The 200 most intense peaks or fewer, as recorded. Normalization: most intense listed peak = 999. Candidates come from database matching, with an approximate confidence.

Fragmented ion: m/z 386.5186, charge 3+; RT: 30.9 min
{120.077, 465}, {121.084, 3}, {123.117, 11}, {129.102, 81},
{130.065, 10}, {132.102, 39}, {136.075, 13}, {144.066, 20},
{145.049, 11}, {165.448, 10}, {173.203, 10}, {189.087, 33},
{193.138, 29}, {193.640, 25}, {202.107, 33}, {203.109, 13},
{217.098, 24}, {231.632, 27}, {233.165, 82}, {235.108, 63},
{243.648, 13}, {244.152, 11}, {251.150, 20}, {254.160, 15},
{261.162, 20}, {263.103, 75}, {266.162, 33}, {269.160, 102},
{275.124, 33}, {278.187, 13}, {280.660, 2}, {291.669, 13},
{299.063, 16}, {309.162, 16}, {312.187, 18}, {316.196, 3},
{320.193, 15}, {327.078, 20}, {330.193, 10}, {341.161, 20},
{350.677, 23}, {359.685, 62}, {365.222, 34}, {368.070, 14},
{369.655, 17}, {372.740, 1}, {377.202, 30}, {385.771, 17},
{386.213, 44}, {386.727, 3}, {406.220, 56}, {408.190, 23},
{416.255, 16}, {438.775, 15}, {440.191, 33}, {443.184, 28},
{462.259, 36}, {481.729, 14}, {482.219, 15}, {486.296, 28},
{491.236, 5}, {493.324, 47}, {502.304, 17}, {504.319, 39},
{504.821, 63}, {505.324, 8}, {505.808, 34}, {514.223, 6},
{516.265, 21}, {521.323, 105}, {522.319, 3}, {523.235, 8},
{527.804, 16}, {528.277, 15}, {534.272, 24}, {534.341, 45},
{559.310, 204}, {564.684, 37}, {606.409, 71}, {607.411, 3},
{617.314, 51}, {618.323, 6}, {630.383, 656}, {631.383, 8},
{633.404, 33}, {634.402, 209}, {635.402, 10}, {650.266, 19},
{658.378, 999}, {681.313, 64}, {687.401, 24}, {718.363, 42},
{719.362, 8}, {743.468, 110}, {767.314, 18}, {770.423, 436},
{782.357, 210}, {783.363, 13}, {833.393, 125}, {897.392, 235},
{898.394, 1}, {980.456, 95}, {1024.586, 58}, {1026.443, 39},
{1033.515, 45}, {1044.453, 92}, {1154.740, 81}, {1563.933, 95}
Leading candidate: LFDTM(ox)QHHL
Posterior probability: 99%
PTMs: oxidation on M5
Chemical formula: C51H76N14O15S
Calculated monoisotopic mass: 1156.5335 Da
Precursor error: +0.4 ppm
Bond coverage: 8 of 8
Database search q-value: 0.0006
Protein match: Microtubule-associated protein 1B (MAP1B, P46821)
Taxon: Homo sapiens
Neutral mass: 1156.534 Da
Peak labels:
897.392  y7
782.357  y6
833.393  y7-CH4SO
269.160  y2
980.456  y8-CH4SO
1044.453  y8
233.165  a2
681.313  y5
406.220  y3
617.314  y5-CH4SO
718.363  y6-CH4SO
1026.443  b8
132.102  y1
440.191  y7-H2O++
534.272  y4
516.265  y4-H2O
251.150  y2-H2O
261.162  b2
341.161  y5++
309.162  y5-CH4SO++
783.363  y6 isotope
719.362  y6-CH4SO isotope
514.223  y8-NH3++
618.323  y5-CH4SO isotope
898.394  y7 isotope

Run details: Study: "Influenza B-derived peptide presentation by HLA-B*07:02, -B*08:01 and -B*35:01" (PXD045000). The biological source of the sample is Homo sapiens. Sample details: strain: C1R.B*07:02; material: B-lymphoblastoid cells; genotype: transfected with HLA-B*07:02; treatment: uninfected; extract: HLA class I peptides immunopurified with W6/32 antibody; fraction: pool 8. There was no protease digestion in this experiment. The peptides were measured on Q Exactive.